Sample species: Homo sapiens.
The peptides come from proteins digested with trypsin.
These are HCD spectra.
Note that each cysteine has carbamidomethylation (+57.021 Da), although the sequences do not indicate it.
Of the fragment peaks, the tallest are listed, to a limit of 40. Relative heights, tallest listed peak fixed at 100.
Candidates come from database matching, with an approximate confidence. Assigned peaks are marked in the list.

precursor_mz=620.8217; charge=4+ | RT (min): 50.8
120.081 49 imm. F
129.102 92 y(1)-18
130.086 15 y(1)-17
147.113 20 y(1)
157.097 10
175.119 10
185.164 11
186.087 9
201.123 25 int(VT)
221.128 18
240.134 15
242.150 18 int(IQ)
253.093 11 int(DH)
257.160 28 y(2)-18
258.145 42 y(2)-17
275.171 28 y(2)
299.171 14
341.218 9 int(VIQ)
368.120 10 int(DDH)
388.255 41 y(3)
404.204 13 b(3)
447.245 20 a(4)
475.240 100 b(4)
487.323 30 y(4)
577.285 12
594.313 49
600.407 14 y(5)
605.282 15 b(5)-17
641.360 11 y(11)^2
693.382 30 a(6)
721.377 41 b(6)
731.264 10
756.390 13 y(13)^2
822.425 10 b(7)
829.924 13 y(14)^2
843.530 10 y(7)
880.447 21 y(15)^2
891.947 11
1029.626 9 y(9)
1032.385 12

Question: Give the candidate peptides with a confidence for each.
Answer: (+43.01)-RGFAFVTFDDHDSVDKIVIQK, 99%

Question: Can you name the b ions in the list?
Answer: b3, b4, b6 and b7.

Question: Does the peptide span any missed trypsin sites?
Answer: 2 skipped, after R1 and K16.

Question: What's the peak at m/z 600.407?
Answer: That's y(5) at m/z 600.407, in other words the last 5 residues (IVIQK), charge 1+.